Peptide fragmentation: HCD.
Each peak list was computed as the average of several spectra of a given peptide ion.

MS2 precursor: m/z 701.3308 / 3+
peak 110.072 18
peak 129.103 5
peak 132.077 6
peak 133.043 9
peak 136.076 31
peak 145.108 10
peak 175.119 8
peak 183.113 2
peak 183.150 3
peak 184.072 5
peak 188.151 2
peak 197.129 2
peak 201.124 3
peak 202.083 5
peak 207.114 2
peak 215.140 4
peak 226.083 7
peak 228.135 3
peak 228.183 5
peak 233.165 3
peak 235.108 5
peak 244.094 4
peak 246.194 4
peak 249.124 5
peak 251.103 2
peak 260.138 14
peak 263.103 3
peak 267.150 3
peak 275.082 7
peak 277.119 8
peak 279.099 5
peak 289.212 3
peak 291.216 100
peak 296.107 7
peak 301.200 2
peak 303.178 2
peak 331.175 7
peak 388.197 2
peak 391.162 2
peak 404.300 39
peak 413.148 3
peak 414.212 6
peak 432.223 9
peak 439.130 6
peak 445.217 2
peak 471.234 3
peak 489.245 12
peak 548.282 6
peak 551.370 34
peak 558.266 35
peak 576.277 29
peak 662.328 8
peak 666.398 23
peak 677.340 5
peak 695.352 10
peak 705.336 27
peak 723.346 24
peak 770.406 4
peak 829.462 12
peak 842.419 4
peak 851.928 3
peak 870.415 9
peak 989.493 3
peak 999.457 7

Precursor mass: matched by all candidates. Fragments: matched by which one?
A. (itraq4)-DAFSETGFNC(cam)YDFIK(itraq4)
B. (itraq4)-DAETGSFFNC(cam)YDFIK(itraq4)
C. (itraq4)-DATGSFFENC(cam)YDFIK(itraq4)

(C)
b and y ion matches: 9 for A, 10 for B and 14 for C.

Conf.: 0.99
Interpreted peaks:
291.216  y1+ +K(itraq4)
404.300  y2+ +I
551.370  y3+ +F
666.398  y4+ +D
829.462  y5+ +Y
989.493  y6+ +C(cam)
260.138  b1+ +(itraq4)-D
331.175  b2+ +A
432.223  b3+ +T
489.245  b4+ +G
576.277  b5+ +S
723.346  b6+ +F
870.415  b7+ +F
999.457  b8+ +E
414.212  b3-H2O+
471.234  b4-H2O+
558.266  b5-H2O+
705.336  b6-H2O+
303.178  a2+
548.282  a5+
695.352  a6+
842.419  a7+
207.114  internal SF-CO
226.083  internal EN-H2O
235.108  internal SF
244.094  internal EN
249.124  internal FE-CO
251.103  internal YD-CO
263.103  internal DF
275.082  internal NC(cam)
277.119  internal FE
279.099  internal YD
391.162  internal FEN
439.130  internal C(cam)YD
133.043  imm C(cam)
136.076  imm Y
145.108  cleaved tag